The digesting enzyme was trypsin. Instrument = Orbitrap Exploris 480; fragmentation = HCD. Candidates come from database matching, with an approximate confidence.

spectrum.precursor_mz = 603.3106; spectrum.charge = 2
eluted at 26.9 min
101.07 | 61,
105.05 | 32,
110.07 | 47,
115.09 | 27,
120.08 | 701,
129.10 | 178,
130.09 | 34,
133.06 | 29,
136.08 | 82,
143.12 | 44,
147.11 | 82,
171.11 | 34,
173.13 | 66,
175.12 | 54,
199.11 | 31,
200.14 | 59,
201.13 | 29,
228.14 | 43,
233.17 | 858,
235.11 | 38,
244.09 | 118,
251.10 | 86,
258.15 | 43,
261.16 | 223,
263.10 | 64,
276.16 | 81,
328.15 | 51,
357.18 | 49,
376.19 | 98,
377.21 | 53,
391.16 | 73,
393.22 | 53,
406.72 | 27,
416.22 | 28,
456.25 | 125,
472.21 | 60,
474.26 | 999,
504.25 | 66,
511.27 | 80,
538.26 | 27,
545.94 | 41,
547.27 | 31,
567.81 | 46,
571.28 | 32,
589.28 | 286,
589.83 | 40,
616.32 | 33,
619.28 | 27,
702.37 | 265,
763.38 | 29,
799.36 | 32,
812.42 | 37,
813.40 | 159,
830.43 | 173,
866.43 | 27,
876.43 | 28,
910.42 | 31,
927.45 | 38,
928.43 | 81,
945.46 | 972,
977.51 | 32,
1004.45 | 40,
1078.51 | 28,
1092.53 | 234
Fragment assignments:
101.07  imm Q
120.08  imm F
129.10  y1-H2O
130.09  y1-NH3
147.11  y1
171.11  int(PT-CO)
199.11  int(PT)
233.17  a2
235.11  int(FD-CO)
244.09  int(DQ)
258.15  y2-H2O
261.16  b2
263.10  int(FD)
276.16  y2
328.15  int(PTE)
357.18  int(DQL)
376.19  b3
377.21  y3
391.16  int(FDQ)
406.72  y7-H2O++
456.25  y4-H2O
472.21  int(DQLD)
474.26  y4
504.25  b4
538.26  y9-NH3++
571.28  y5-H2O
589.28  y5
702.37  y6
812.42  y7-H2O
813.40  y7-NH3
830.43  y7
927.45  y8-H2O
928.43  y8-NH3
945.46  y8
1092.53  y9
Interpretation: LFDQLDPTEK (almost certain)
PTMs: none
Theoretical neutral mass: 1204.5976 Da
Matched intensity: 84%
Bond coverage: 9 of 9
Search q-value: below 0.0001